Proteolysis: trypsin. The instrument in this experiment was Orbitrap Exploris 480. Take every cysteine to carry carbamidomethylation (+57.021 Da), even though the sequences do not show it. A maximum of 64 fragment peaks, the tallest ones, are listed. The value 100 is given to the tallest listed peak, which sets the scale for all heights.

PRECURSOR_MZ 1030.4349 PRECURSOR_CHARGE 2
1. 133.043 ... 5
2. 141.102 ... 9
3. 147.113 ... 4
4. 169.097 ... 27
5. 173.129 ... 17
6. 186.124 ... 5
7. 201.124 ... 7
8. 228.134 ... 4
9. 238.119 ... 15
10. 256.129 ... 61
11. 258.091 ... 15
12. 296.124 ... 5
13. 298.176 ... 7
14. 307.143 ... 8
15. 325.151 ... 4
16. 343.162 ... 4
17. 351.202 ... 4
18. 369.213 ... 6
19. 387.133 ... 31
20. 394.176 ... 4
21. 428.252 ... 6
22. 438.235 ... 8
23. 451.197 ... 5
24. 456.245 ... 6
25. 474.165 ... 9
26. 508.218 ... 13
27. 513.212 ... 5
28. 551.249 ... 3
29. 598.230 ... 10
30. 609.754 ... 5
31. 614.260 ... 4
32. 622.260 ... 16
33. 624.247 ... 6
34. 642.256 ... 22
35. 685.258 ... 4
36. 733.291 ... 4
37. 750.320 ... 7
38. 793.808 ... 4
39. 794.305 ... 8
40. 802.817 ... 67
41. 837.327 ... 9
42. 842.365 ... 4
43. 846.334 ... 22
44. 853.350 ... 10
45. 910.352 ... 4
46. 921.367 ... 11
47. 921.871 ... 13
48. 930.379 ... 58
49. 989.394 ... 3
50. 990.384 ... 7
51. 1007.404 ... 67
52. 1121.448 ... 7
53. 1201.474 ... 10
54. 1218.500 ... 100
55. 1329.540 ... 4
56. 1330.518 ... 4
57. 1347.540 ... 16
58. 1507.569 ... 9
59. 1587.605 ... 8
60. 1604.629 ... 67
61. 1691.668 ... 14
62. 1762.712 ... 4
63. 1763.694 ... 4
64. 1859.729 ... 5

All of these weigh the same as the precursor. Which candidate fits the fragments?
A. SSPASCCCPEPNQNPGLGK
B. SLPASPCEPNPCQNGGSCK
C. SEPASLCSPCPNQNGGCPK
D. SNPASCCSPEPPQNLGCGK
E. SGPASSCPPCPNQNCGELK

B = SLPASPCEPNPCQNGGSCK. Tally of matched b and y ions: 2 for A, 24 for B, 1 for C, 1 for D and 1 for E.

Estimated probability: 0.99
Interpreted peaks: y11 = 1218.500; y14 = 1604.629; y14^2 = 802.817; y9 = 1007.404; PAS internal = 256.129; y17^2 = 930.379; PCE internal = 387.133; PA internal = 169.097; PASPCE internal = 642.256; y15^2 = 846.334; a2 = 173.129; y12 = 1347.540; y6 = 622.260; PAS-18 internal = 238.119; PC internal = 258.091; y15 = 1691.668; y17-17^2 = 921.871; y5 = 508.218; y17-18^2 = 921.367; PCEPN internal = 598.230; y11-17 = 1201.474; y13 = 1507.569; PA-28 internal = 141.102; SPCE internal = 474.165; y15-18^2 = 837.327; y2 = 307.143; y14-17^2 = 794.305; b5-18 = 438.235; y14-17 = 1587.605; b3 = 298.176; y7 = 750.320; b2 = 201.124; y9-17 = 990.384; y10 = 1121.448; b4 = 369.213; a5 = 428.252; b5 = 456.245; y11^2 = 609.754; PASPC internal = 513.212; Imm-C(cam) = 133.043; y4 = 451.197; y8 = 910.352; y3 = 394.176; y12-18 = 1329.540; y12-17 = 1330.518; y7-17 = 733.291; b8 = 842.365; y1 = 147.113; y14-18^2 = 793.808; b4-18 = 351.202; y9-18 = 989.394